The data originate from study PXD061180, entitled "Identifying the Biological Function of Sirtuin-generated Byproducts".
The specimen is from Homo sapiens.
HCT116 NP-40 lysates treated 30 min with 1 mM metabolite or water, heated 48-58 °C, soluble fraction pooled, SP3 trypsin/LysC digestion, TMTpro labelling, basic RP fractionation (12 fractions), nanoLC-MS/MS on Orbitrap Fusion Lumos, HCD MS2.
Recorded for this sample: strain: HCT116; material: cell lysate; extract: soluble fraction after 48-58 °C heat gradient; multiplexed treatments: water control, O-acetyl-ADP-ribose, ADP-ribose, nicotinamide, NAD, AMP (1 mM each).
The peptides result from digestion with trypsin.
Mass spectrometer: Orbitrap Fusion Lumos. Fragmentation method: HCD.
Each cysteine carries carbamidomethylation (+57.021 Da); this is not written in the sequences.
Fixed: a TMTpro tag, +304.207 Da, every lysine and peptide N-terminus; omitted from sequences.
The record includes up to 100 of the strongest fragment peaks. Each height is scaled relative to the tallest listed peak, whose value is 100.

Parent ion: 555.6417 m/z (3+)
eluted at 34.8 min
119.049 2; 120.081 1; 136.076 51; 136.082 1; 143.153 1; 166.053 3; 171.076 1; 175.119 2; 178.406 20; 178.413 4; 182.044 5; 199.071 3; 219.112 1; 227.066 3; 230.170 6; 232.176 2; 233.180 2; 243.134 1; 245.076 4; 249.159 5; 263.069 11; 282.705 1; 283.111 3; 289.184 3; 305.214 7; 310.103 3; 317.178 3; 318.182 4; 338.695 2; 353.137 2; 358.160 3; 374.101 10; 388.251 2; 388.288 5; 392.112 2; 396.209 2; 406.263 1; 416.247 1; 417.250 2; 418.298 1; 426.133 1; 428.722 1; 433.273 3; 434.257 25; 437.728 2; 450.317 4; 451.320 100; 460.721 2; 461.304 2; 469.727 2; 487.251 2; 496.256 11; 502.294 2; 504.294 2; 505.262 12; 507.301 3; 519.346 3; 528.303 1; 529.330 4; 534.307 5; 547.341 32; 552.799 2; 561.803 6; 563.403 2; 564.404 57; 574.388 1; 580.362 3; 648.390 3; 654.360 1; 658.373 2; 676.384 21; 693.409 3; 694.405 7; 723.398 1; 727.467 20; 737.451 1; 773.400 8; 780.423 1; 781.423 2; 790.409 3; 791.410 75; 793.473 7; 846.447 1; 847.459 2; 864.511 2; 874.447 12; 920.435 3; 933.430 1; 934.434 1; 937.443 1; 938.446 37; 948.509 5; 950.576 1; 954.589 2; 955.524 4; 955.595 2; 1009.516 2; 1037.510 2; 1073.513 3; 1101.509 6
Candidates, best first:
#1 ELEDM(+15.99)YLK [99%]
Calculated mass: 1663.8988 Da
Cleavages seen: 7 of 7
Peak annotations: y1 (451.320), b4 (791.410), y2 (564.404), imm. Y (136.076), b5 (938.446), b2 (547.341), b1 (434.257), b3 (676.384), y3 (727.467), b5-CH4SO (874.447), int DM(+15.99) (263.069), int EDM(+15.99)-H2O (374.101), b4-H2O (773.400), intact tag (305.214), b6 (1101.509), precursor-CH4SO+++ (534.307), b2-H2O (529.330), int ED (245.076), int LED (358.160), int ED-H2O (227.066), a3 (648.390), a6 (1073.513), b5-H2O (920.435), a2 (519.346), b6-CH4SO (1037.510), b3-H2O (658.373), int EDM(+15.99) (392.112), y2++ (282.705), a1 (406.263), int LE (243.134), int DM(+15.99)Y (426.133)